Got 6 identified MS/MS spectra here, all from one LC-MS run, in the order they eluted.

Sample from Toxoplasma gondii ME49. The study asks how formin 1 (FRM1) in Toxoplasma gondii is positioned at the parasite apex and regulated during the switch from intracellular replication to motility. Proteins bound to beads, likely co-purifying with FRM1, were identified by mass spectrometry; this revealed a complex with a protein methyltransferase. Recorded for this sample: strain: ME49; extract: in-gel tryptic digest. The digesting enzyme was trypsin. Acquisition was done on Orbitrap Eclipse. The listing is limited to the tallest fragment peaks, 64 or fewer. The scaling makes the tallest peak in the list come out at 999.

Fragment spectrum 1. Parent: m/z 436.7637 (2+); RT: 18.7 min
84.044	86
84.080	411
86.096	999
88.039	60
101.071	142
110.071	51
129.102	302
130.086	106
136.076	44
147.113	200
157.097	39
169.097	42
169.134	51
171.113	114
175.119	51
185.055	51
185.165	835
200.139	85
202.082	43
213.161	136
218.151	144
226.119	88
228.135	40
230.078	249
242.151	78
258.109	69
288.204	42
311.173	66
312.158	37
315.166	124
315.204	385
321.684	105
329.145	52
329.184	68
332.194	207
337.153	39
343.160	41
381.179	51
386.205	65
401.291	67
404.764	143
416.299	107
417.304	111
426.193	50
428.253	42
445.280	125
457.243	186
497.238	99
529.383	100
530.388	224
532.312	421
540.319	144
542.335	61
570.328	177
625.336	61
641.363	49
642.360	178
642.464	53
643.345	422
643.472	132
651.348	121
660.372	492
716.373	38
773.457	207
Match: VLQSLNAK
How sure: secure, 99%
Fragment assignments: 84.044 is Q-NH3 immonium, 84.080 is K-NH3 immonium, 86.096 is L/I immonium, 101.071 is Q immonium, 129.102 is y1-H2O, 130.086 is y1-NH3, 147.113 is y1, 185.165 is a2, 213.161 is b2, 218.151 is y2, 228.135 is int. LN, 242.151 is int. LQ, 315.166 is y3-NH3, 321.684 is y6-H2O++, 332.194 is y3, 428.253 is b4, 445.280 is y4, 532.312 is y5, 642.360 is y6-H2O, 643.345 is y6-NH3, 660.372 is y6, 773.457 is y7
Likely interfering peptide: KAEGALPTPQPAK/3 at m/z 436.58, with 200.139 is b2, 315.204 is y3, 329.184 is b3, 386.205 is b4, 457.243 is b5, 540.319 is y5, 570.328 is b6, 641.363 is y6

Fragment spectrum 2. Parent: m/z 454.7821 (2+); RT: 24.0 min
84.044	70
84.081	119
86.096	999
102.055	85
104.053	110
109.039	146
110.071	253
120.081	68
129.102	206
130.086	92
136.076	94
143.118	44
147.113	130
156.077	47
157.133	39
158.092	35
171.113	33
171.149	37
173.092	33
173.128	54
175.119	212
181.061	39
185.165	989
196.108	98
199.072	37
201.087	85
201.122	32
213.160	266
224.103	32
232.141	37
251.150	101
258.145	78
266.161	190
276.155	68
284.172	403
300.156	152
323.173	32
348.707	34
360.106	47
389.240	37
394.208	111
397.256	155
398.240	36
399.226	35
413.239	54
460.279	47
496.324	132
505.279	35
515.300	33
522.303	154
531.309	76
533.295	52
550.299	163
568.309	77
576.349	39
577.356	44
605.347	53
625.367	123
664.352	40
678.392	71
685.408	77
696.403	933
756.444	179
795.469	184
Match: LVAEVLHK
How sure: secure, 99%
Fragment assignments: 84.044 is E-H2O immonium, 84.081 is K-NH3 immonium, 86.096 is L/I immonium, 102.055 is E immonium, 110.071 is H immonium, 129.102 is y1-H2O, 130.086 is y1-NH3, 143.118 is int. VA-CO, 147.113 is y1, 171.113 is int. VA, 173.092 is int. AE-CO, 185.165 is a2, 201.087 is int. AE, 213.160 is b2, 251.150 is int. LH, 266.161 is y2-H2O, 284.172 is y2, 300.156 is int. VAE, 348.707 is y6++, 397.256 is y3, 398.240 is y7++, 399.226 is int. VAEV, 413.239 is b4, 496.324 is y4, 625.367 is y5, 678.392 is y6-H2O, 696.403 is y6, 795.469 is y7

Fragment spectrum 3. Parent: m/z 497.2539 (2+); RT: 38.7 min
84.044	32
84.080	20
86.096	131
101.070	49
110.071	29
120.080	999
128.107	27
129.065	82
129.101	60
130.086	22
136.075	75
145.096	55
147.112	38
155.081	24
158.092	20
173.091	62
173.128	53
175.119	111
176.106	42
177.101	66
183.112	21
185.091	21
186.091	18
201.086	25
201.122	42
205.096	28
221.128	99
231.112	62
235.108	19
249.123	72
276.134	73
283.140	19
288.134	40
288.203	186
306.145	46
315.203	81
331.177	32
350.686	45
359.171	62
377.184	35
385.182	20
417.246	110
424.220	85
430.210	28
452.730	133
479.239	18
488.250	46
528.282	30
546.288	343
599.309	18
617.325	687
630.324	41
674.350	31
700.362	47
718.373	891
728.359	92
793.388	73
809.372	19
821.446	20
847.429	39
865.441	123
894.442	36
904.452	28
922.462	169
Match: AGFTAEELR
How sure: secure, 99%
Fragment assignments: 84.044 is E-H2O immonium, 86.096 is L/I immonium, 101.070 is a2, 120.080 is F immonium, 129.065 is b2, 145.096 is int. TA-CO, 155.081 is int. TA-H2O, 158.092 is y1-NH3, 173.091 is int. TA, 175.119 is y1, 177.101 is int. GF-CO, 201.086 is int. AE, 205.096 is int. GF, 221.128 is int. FT-CO, 231.112 is int. FT-H2O, 249.123 is int. FT, 276.134 is b3, 288.134 is int. GFT-H2O, 288.203 is y2, 306.145 is int. GFT, 350.686 is y6-H2O++, 359.171 is b4-H2O, 377.184 is b4, 417.246 is y3, 424.220 is y7-H2O++, 430.210 is b5-H2O, 452.730 is y8-H2O++, 488.250 is parent-H2O++, 528.282 is y4-H2O, 546.288 is y4, 599.309 is y5-H2O, 617.325 is y5, 700.362 is y6-H2O, 718.373 is y6, 847.429 is y7-H2O, 865.441 is y7, 904.452 is y8-H2O, 922.462 is y8

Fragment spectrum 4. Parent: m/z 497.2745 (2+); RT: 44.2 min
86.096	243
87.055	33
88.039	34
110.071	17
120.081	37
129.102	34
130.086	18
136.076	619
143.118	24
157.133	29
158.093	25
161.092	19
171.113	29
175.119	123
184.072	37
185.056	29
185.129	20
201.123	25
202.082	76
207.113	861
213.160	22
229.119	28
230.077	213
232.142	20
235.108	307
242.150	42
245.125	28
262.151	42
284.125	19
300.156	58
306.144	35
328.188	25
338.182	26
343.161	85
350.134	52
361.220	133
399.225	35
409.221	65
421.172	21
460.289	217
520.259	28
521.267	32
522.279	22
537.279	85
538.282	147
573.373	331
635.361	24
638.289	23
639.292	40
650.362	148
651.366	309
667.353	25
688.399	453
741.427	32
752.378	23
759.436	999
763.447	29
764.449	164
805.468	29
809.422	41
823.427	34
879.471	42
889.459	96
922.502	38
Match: AYADLVVSR
How sure: secure, 99%
Fragment assignments: 86.096 is L/I immonium, 88.039 is D immonium, 136.076 is Y immonium, 158.093 is y1-NH3, 175.119 is y1, 201.123 is int. DL-CO, 207.113 is a2, 213.160 is int. LV, 229.119 is int. DL, 235.108 is b2, 245.125 is y2-NH3, 262.151 is y2, 300.156 is int. ADL, 306.144 is b3, 328.188 is int. DLV, 350.134 is int. YAD, 361.220 is y3, 399.225 is int. ADLV, 421.172 is b4, 460.289 is y4, 573.373 is y5, 688.399 is y6, 741.427 is y7-H2O, 759.436 is y7, 922.502 is y8
Likely interfering peptide: NDILQAYR/2 at m/z 496.76, with 230.077 is b2, 338.182 is y2, 343.161 is b3, 409.221 is y3, 537.279 is y4, 650.362 is y5, 763.447 is y6

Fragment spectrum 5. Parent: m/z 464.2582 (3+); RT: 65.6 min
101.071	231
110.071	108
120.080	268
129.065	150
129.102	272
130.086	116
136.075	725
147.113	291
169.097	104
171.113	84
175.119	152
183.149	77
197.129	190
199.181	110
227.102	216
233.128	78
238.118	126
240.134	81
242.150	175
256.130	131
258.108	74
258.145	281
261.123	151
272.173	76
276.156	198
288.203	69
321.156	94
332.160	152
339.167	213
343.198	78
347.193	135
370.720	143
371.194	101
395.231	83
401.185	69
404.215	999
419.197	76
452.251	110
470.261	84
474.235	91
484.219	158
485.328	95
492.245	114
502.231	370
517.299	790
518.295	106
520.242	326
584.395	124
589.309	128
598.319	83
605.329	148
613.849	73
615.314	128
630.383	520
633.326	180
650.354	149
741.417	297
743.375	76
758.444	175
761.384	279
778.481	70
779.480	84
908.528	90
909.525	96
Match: YPASTIQILGAEK
How sure: probable, 90%
Runners-up: PYASTIQILGAEK (outside chance, 10%)
The peaks leave doubt about the order of one residue pair.
Fragment assignments (top candidate): 101.071 is Q immonium, 129.065 is int. GA, 129.102 is y1-H2O, 130.086 is y1-NH3, 136.075 is Y immonium, 147.113 is y1, 169.097 is int. PA, 171.113 is int. LG, 233.128 is a2, 238.118 is int. PAS-H2O, 242.150 is int. IQ, 256.130 is int. PAS, 258.108 is int. GAE, 258.145 is y2-H2O, 261.123 is b2, 276.156 is y2, 332.160 is b3, 343.198 is int. TIQ, 347.193 is y3, 370.720 is y7-H2O++, 371.194 is int. LGAE, 401.185 is b4-H2O, 404.215 is y4, 419.197 is b4, 470.261 is int. PASTI, 492.245 is a5, 502.231 is b5-H2O, 517.299 is y5, 520.242 is b5, 598.319 is int. PASTIQ, 605.329 is a6, 615.314 is b6-H2O, 630.383 is y6, 633.326 is b6, 741.417 is y7-NH3, 743.375 is b7-H2O, 758.444 is y7, 761.384 is b7

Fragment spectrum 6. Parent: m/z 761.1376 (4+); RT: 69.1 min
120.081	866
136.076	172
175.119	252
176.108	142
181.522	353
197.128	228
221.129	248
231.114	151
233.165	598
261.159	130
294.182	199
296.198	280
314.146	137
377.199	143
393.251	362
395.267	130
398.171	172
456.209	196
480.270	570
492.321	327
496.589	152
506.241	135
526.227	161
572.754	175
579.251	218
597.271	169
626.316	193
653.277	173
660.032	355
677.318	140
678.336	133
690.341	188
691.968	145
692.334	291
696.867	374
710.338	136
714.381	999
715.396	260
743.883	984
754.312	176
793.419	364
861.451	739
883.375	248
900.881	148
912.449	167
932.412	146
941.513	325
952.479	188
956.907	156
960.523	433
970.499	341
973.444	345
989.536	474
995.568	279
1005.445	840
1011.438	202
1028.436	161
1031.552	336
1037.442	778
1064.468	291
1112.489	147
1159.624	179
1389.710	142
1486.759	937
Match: FTTAGAQGSENPPVVVPTEQAVFPHPHAR
How sure: probable, 90%
Fragment assignments: 120.081 is F immonium, 175.119 is y1, 197.128 is int. PV, 221.129 is a2, 231.114 is b2-H2O, 294.182 is int. PPV, 296.198 is int. PVV, 314.146 is int. GAQG, 393.251 is int. PPVV, 395.267 is int. PVVV, 456.209 is int. PTEQ, 480.270 is y4, 492.321 is int. PPVVV, 626.316 is int. PTEQAV, 660.032 is y18+++, 677.318 is b7, 714.381 is y6, 743.883 is y13++, 793.419 is y14++, 861.451 is y7, 932.412 is b10-H2O, 960.523 is y8, 989.536 is y18++, 1031.552 is y9, 1064.468 is b11, 1159.624 is y10, 1389.710 is y12, 1486.759 is y13